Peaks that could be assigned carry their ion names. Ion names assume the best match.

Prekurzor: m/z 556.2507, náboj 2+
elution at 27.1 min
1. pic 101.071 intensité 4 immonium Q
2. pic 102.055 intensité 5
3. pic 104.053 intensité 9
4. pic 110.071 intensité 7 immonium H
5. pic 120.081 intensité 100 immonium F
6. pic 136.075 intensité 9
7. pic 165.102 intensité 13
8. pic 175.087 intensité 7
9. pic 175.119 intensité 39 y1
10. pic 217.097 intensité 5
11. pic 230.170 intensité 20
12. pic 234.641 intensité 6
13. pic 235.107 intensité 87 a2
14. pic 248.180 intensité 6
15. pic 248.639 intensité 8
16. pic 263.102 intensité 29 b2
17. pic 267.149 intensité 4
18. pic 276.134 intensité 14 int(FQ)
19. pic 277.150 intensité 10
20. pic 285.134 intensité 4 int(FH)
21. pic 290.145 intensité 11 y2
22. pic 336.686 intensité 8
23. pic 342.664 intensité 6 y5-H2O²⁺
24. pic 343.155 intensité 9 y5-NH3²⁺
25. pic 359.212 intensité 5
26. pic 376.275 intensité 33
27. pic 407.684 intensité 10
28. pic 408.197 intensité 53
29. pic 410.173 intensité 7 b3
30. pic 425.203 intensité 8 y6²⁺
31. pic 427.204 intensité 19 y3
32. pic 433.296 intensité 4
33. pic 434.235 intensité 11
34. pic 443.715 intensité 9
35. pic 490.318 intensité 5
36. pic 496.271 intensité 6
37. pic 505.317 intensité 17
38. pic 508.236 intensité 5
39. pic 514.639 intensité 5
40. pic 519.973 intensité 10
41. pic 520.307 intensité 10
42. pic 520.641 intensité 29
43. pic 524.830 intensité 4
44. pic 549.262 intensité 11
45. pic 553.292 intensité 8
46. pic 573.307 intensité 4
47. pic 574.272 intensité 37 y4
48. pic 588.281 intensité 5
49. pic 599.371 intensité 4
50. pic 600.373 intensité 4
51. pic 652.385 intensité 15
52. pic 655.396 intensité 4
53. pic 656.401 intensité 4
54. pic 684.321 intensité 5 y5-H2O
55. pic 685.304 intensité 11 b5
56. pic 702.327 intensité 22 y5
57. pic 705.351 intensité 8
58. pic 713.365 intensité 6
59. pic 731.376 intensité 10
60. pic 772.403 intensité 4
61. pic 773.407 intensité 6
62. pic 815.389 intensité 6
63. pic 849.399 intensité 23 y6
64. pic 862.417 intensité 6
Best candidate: DFFQFHDR, near certain, 99%
Mods: none | Error: -1.3 ppm | Intensity explained: 51% | Bonds covered: 6 of 7 | Source protein: Probable periplasmic serine endoprotease DegP-like (DQK91_06545, A0A6P1ZJX4) | Residues: 74-81 | Protein's organism: Oceanidesulfovibrio marinus | Residues whose order the peaks leave open: D1-F2

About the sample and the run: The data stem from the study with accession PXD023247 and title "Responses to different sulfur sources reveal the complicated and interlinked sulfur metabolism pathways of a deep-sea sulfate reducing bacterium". The specimen is from Oceanidesulfovibrio marinus. Sample details: run type: fraction series; strain: CS1; material: cells. Protease used: trypsin. MS instrument: Q Exactive Plus | fragmentation: HCD.